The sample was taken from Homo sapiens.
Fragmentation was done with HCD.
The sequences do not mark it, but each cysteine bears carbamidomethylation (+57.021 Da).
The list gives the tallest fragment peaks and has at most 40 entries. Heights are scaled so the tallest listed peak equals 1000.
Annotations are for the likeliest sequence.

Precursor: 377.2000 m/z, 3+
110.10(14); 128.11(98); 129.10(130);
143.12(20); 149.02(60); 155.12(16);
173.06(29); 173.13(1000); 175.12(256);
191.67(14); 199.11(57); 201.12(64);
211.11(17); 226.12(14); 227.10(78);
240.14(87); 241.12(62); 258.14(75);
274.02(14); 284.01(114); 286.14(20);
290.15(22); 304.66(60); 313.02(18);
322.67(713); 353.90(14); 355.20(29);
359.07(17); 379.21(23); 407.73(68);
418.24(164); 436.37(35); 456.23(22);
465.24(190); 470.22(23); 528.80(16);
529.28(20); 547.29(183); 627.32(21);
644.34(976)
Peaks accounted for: 173.13 [a2], 644.34 [y5], 322.67 [y5++], 175.12 [y1], 465.24 [y8++], 547.29 [y4], 418.24 [y3], 240.14 [int. EK-H2O], 227.10 [int. PE], 258.14 [int. EK], 407.73 [y7++], 201.12 [b2], 199.11 [int. PE-CO], 355.20 [int. PEK], 173.06 [int. N(deam)G], 379.21 [y6++], 470.22 [int. PEKD], 290.15 [y2], 456.23 [y8-H2O++], 627.32 [y5-NH3], 529.28 [y4-H2O], 286.14 [int. N(deam)GL]
Best candidate: TVN(deam)GLPEKDR (prob. 0.99)
Modifications: deamidation on N3; Monoisotopic mass: 1128.5775 Da; Error: +0.6 ppm; Matched intensity: 85%; Bond coverage: 8 of 9; Source protein: Leukocyte-associated immunoglobulin-like receptor 1 (LAIR1, Q6GTX8); Organism: Homo sapiens; Observed mass: 1128.578 Da; Order not fixed by the main ion series: T1-V2